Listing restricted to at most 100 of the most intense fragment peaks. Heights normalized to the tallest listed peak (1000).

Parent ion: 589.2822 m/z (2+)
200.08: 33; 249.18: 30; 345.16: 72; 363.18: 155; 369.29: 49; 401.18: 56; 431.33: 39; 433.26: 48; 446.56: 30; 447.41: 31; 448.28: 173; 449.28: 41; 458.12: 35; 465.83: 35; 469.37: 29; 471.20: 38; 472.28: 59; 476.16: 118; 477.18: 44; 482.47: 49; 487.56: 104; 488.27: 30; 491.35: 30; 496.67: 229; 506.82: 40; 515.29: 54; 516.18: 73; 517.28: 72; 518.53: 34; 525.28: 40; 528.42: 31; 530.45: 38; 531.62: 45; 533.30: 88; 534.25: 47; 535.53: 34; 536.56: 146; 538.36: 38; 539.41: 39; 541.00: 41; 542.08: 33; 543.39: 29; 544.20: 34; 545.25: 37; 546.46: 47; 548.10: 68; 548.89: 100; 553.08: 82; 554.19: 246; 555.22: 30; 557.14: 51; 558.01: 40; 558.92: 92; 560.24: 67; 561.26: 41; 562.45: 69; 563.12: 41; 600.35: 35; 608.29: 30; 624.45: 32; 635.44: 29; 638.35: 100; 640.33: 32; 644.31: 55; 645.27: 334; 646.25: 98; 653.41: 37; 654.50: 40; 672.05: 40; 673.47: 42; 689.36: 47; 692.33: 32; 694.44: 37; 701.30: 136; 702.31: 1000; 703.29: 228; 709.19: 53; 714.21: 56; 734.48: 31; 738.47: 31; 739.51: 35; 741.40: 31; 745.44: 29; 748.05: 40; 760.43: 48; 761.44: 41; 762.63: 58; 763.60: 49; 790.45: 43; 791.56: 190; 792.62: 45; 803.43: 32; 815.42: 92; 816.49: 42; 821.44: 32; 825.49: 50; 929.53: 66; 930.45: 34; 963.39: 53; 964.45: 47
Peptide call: FTNIGPDTM(ox)R(+10)
Assignment confidence: 99%
Runners-up: none in contention
Modified residues: oxidation on M9 and a heavy SILAC label on R10
Chemical formula: C43[13C]6H78N10[15N]4O17S
Mass error: +2.2 ppm
Intensity explained: 38%
Bonds covered: 5 of 9
From protein: Fibronectin (FN1, P02751)
Protein positions: 1366-1375
Residues whose order the peaks leave open: F1-T2, P6-D7, T8-R10
What each peak is: b2+ at 249.18, b3-H2O+ at 345.16, b3+ at 363.18, y3+ at 433.26, a4+ at 448.28, b4+ at 476.16, b4+ 13C at 477.18, b5-H2O+ at 515.29, b5+ at 533.30, y5+ at 645.27, y5+ 13C at 646.25, y6+ at 702.31, y6+ 13C at 703.29, b7+ at 745.44, y7+ at 815.42, y7+ 13C at 816.49, y8+ at 929.53, y8+ 13C at 930.45

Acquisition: The sample analysed here came from Homo sapiens. Conditions of this sample: strain: RPE-1; material: cell lysate; extract: GFP nanotrap immunoprecipitation; silac channels: GFP (light), GFP-SNX3 (medium), GFP-SNX12 (heavy). Digested with trypsin. Instrument: LTQ Orbitrap Velos; fragmentation: CID. Fragment tolerance: 0.5 m/z.